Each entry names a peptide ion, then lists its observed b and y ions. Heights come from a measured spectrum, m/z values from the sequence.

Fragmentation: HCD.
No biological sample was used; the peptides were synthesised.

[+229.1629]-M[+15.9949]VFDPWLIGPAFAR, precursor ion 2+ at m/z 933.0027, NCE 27
175.119	7.0% (y1)
246.156	2.0% (y2)
377.206	17.0% (b1)
476.274	11.0% (b2)
561.314	4.0% (y5)
618.336	13.0% (y6)
623.342	7.0% (b3)
731.420	5.0% (y7)
738.369	100.0% (b4)
844.504	3.0% (y8)
1127.636	95.0% (y10)
1134.586	3.0% (b7)
1242.663	3.0% (y11)
1247.670	4.0% (b8)
1389.731	4.0% (y12)
1488.800	4.0% (y13)

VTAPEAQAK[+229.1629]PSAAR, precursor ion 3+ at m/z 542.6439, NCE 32
175.119	12.0% (y1)
201.123	15.0% (b2)
429.772	6.0% (y6 2+)
465.290	10.0% (y7 2+)
501.278	19.0% (y5)
529.319	9.0% (y8 2+)
564.838	26.0% (y9 2+)
629.359	21.0% (y10 2+)
677.886	100.0% (y11 2+)
713.404	42.0% (y12 2+)
763.928	18.0% (y13 2+)

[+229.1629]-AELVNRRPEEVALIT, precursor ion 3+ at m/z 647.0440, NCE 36
120.066	18.6% (y1)
233.150	14.3% (y2)
301.207	2.9% (b1)
430.250	11.4% (b2)
456.777	2.9% (b6 2+)
534.827	10.0% (b7 2+)
543.334	8.6% (b3)
642.402	2.9% (b4)
647.875	14.3% (b9 2+)
698.899	4.3% (y12 2+)
712.396	27.1% (b10 2+)
755.441	4.3% (y13 2+)
756.445	4.3% (b5)
761.931	25.7% (b11 2+)
797.449	100.0% (b12 2+)
853.991	60.0% (b13 2+)
910.533	4.3% (b14 2+)

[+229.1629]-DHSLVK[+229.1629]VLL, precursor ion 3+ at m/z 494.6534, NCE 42
132.102	2.0% (y1)
241.632	70.0% (b2 2+)
245.186	6.0% (y2)
285.148	100.0% (b3 2+)
341.690	29.0% (b4 2+)
345.197	46.0% (b1)
391.224	6.0% (b5 2+)
457.336	42.0% (y6 2+)
482.256	57.0% (b2)
569.288	55.0% (b3)
569.853	28.0% (b6 2+)
619.387	2.0% (b7 2+)
682.372	18.0% (b4)
701.512	9.0% (y4)
781.441	5.0% (b5)
800.581	5.0% (y5)

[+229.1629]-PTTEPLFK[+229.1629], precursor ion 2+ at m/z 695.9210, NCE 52
327.223	9.0% (b1)
376.276	100.0% (y1)
428.271	97.0% (b2)
523.344	57.0% (y2)
529.318	51.0% (b3)
636.428	17.0% (y3)
658.361	31.0% (b4)
733.481	21.0% (y4)
755.414	8.0% (b5)

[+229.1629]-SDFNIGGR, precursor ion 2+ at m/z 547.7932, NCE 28
175.119	31.0% (y1)
232.140	3.0% (y2)
289.162	7.0% (y3)
317.202	13.0% (b1)
402.246	6.0% (y4)
432.229	100.0% (b2)
516.289	4.0% (y5)
579.298	12.0% (b3)
663.357	75.0% (y6)
693.341	36.0% (b4)
806.425	24.0% (b5)
863.446	13.0% (b6)
920.468	12.0% (b7)

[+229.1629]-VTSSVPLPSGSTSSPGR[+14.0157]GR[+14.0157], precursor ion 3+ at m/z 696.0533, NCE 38
189.135	14.0% (y1)
246.156	7.0% (y2)
285.677	9.0% (y5 2+)
329.193	5.0% (y6 2+)
329.239	23.0% (b1)
372.709	4.0% (y7 2+)
423.233	5.0% (y8 2+)
430.286	9.0% (b2)
466.749	3.0% (y9 2+)
495.260	3.0% (y10 2+)
517.318	9.0% (b3)
538.776	1.0% (y11 2+)
570.347	6.0% (y5)
587.302	46.0% (y12 2+)
604.350	58.0% (b4)
643.844	2.0% (y13 2+)
657.379	3.0% (y6)
692.371	38.0% (y14 2+)
703.419	100.0% (b5)
741.905	5.0% (y15 2+)
744.411	3.0% (y7)
785.421	4.0% (y16 2+)
800.472	5.0% (b6)
828.937	7.0% (y17 2+)
845.459	2.0% (y8)
879.461	19.0% (y18 2+)
913.556	28.0% (b7)
932.491	2.0% (y9)
949.513	2.0% (b18 2+)
989.512	2.0% (y10)
1076.544	3.0% (y11)
1173.597	10.0% (y12)
1383.734	3.0% (y14)

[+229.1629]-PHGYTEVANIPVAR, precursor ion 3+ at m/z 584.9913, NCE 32
175.119	12.0% (y1)
221.642	9.0% (y4 2+)
232.645	6.0% (b2 2+)
246.156	3.0% (y2)
261.155	12.0% (b3 2+)
342.687	16.0% (b4 2+)
345.224	3.0% (y3)
393.211	17.0% (b5 2+)
442.277	99.0% (y4)
457.732	100.0% (b6 2+)
464.282	11.0% (b2)
507.266	39.0% (b7 2+)
521.303	13.0% (b3)
535.304	3.0% (y10 2+)
542.785	25.0% (b8 2+)
555.361	14.0% (y5)
599.806	16.0% (b9 2+)
656.348	7.0% (b10 2+)
669.404	34.0% (y6)
684.367	13.0% (b4)
740.441	42.0% (y7)
785.414	5.0% (b5)
839.510	13.0% (y8)
914.457	16.0% (b6)
968.552	5.0% (y9)
1013.525	4.0% (b7)
1069.600	3.0% (y10)
1084.562	2.0% (b8)
1198.605	3.0% (b9)

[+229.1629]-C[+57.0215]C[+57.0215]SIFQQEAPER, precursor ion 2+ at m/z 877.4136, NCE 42
175.119	100.0% (y1)
304.162	3.0% (y2)
390.201	51.0% (b1)
401.214	43.0% (y3)
472.251	92.0% (y4)
550.232	31.0% (b2)
601.294	8.0% (y5)
637.264	83.0% (b3)
729.353	8.0% (y6)
750.348	84.0% (b4)
857.411	7.0% (y7)
897.416	41.0% (b5)
1004.480	17.0% (y8)
1025.475	20.0% (b6)
1117.564	6.0% (y9)
1153.533	9.0% (b7)
1204.596	9.0% (y10)
1282.576	5.0% (b8)
1364.626	7.0% (y11)

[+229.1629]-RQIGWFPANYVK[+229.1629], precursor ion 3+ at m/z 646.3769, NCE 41
342.721	20.0% (b4 2+)
376.276	100.0% (y1)
386.271	6.0% (b1)
435.761	24.0% (b5 2+)
475.344	43.0% (y2)
509.295	27.0% (b6 2+)
557.822	13.0% (b7 2+)
593.340	13.0% (b8 2+)
638.407	25.0% (y3)
650.362	18.0% (b9 2+)
684.435	21.0% (b4)
752.450	34.0% (y4)
823.488	14.0% (y5)
870.515	37.0% (b5)
920.540	27.0% (y6)
1017.583	13.0% (b6)

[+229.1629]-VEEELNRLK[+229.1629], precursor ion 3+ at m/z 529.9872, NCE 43
323.234	6.0% (y3 2+)
329.239	37.0% (b1)
376.276	100.0% (y1)
380.256	5.0% (y4 2+)
436.798	34.0% (y5 2+)
458.281	52.0% (b2)
489.360	60.0% (y2)
501.319	18.0% (y6 2+)
550.301	16.0% (b7 2+)
565.840	16.0% (y7 2+)
587.324	62.0% (b3)
606.843	2.0% (b8 2+)
630.361	19.0% (y8 2+)
716.366	83.0% (b4)
759.504	3.0% (y4)
829.450	14.0% (b5)
872.588	3.0% (y5)
943.493	9.0% (b6)
1130.673	1.0% (y7)
1259.716	7.0% (y8)